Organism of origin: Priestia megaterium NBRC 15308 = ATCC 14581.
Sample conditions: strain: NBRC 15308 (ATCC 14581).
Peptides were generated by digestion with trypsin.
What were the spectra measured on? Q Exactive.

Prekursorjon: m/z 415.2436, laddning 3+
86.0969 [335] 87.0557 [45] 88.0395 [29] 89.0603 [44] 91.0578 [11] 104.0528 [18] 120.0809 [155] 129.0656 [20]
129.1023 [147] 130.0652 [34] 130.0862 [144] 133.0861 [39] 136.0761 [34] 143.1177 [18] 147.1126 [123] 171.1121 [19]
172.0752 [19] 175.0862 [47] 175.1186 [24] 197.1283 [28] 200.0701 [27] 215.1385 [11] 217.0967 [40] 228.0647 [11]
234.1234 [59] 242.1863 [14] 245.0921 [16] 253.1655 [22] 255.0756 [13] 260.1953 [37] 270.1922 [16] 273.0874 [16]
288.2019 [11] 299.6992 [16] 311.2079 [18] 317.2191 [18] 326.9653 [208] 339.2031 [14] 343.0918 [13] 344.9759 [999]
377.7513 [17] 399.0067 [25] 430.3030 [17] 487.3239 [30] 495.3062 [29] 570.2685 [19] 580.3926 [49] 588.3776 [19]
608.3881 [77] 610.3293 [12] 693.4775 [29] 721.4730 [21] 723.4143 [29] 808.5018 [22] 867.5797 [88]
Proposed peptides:
  NFDLRPAGIIK [high, 99%]
Elemental formula: C57H94N16O15
Theoretical neutral mass: 1242.7085 Da
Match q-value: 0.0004
Protein match: S-adenosylmethionine synthase (metK, A0A0B6AEU3)
Protein's organism: Priestia megaterium
What each peak is:
86.0969,L/I immonium
120.0809,F immonium
129.1023,y1-H2O
130.0862,y1-NH3
147.1126,y1
867.5797,y8
234.1234,a2
87.0557,a1
260.1953,y2
88.0395,D immonium
430.3030,y4
377.7513,y7++
245.0921,b2-NH3
299.6992,y6++
339.2031,internal PAGI
242.1863,y2-H2O